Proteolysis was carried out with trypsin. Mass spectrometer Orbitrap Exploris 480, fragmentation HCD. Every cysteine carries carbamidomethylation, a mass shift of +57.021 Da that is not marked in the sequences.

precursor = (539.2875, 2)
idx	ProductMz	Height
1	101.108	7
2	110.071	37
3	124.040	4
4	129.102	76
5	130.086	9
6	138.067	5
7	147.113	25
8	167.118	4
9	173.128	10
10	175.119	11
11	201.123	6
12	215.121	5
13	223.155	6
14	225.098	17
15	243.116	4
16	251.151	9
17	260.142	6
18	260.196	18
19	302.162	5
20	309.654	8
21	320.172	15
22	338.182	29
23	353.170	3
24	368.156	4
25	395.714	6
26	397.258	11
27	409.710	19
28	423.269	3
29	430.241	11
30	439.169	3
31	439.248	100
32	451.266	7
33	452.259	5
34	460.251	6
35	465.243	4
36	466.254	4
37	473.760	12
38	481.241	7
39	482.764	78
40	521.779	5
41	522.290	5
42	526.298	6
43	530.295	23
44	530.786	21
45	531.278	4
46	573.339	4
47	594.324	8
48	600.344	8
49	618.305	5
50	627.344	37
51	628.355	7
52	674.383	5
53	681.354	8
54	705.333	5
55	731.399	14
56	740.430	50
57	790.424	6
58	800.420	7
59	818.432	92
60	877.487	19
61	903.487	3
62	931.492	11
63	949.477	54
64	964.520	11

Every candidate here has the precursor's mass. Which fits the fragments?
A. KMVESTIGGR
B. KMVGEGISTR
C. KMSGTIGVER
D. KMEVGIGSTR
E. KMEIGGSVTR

The answer is KMSGTIGVER, option C.

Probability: 99%
Ion assignments: 101.108 a1; 175.119 y1; 243.116 b2-NH3; 260.142 b2; 338.182 b7^2; 460.251 y4; 573.339 y5; 674.383 y6; 731.399 y7; 800.420 y8-H2O; 818.432 y8; 949.477 y9
Further peaks fit a co-eluting peptide: ISHLTEHLK/2 at m/z 539.31, with 147.113 y1; 201.123 b2; 260.196 y2; 397.258 y3; 451.266 b4; 526.298 y4; 627.344 y5; 681.354 b6; 740.430 y6; 877.487 y7; 964.520 y8